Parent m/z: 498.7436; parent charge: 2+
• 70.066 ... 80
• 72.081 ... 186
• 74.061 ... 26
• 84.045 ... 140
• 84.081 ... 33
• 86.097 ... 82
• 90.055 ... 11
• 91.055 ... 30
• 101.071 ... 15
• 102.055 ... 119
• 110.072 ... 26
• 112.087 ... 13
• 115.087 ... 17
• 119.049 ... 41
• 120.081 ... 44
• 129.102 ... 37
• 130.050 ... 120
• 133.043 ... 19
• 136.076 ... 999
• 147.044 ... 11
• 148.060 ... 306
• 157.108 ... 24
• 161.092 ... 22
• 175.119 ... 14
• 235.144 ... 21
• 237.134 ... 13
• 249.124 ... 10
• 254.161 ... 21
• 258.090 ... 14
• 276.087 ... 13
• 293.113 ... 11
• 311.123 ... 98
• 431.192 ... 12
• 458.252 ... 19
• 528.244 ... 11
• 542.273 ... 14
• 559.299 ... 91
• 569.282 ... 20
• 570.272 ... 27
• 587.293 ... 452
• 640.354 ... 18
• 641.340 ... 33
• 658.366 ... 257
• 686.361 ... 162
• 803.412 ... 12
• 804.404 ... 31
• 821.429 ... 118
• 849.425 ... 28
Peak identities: 70.066 immonium P | 72.081 immonium V | 84.045 immonium E-H2O | 102.055 immonium E | 112.087 immonium R-NH3 | 120.081 immonium F | 130.050 y1-H2O | 136.076 immonium Y | 148.060 y1 | 237.134 b2-NH3 | 254.161 b2 | 293.113 y2-H2O | 311.123 y2 | 431.192 int PFGE | 458.252 b4 | 559.299 a5 | 569.282 b5-H2O | 570.272 b5-NH3 | 587.293 b5 | 658.366 a6 | 686.361 b6 | 821.429 a7 | 849.425 b7
Putative peptide: RPFGEVYE (0.99)
PTMs: none
Calculated monoisotopic mass: 995.4712 Da
Mass error: +1.4 ppm
Matched intensity: 85%
Bonds covered: 5 of 7
Neutral mass: 995.473 Da
Residues the ladder does not order: R1-P2, F3-G4

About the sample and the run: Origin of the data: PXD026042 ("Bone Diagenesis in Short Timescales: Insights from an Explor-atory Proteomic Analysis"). The material is from Rattus rattus. Sample conditions: material: limb bone; extract: acid-insoluble guanidine hydrochloride extract. Digestion was done with trypsin. Analysis was carried out on Q Exactive HF.